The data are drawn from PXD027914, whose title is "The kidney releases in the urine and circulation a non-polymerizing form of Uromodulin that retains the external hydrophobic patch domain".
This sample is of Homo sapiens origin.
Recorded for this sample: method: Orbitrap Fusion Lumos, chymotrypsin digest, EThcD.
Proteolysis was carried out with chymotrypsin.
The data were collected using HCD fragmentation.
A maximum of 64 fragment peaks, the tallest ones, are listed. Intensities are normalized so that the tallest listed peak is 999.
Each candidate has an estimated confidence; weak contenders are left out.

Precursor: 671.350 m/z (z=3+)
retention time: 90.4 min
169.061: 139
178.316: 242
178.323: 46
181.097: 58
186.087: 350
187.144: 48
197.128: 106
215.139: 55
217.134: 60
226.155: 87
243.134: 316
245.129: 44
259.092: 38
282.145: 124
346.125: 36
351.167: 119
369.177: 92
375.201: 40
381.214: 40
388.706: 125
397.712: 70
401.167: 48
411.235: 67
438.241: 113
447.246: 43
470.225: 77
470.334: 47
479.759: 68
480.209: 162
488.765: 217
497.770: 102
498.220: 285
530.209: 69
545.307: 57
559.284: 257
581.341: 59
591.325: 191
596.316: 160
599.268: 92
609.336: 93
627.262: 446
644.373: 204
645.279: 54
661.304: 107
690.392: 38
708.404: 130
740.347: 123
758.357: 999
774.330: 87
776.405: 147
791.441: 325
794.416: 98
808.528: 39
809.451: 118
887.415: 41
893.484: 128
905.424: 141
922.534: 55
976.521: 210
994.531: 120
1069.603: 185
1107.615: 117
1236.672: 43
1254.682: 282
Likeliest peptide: GQPKANPTVTLFPPSSEEL (very high)
Modifications: none
Formula: C90H142N22O30
Bond coverage: 9 of 18
Residues whose order the peaks leave open: G1-Q2, P3-K4, A5-N6, P7-T8, P14-L19
Matched peaks:
* 169.061 = b2-NH3
* 186.087 = b2
* 187.144 = TL-CO internal
* 197.128 = TL-H2O internal
* 215.139 = TL internal
* 217.134 = FP-CO internal
* 226.155 = PK internal
* 243.134 = y2-H2O
* 245.129 = FP internal
* 259.092 = EE internal
* 282.145 = PPS internal
* 346.125 = SEE internal
* 369.177 = PPSS internal
* 388.706 = b8-H2O²⁺
* 397.712 = b8²⁺
* 401.167 = PSSE internal
* 411.235 = b4
* 438.241 = b9-H2O²⁺
* 447.246 = b9²⁺
* 488.765 = b10-H2O²⁺
* 497.770 = b10²⁺
* 498.220 = PPSSE internal
* 530.209 = PSSEE internal
* 545.307 = b11-H2O²⁺
* 596.316 = b6
* 609.336 = PKANPT internal
* 627.262 = PPSSEE internal
* 661.304 = y6
* 740.347 = y7-H2O
* 758.357 = y7
* 776.405 = b8-H2O
* 794.416 = b8
* 887.415 = y8-H2O
* 893.484 = b9
* 905.424 = y8
* 976.521 = b10-H2O
* 994.531 = b10
* 1107.615 = b11
* 1236.672 = b12-H2O
* 1254.682 = b12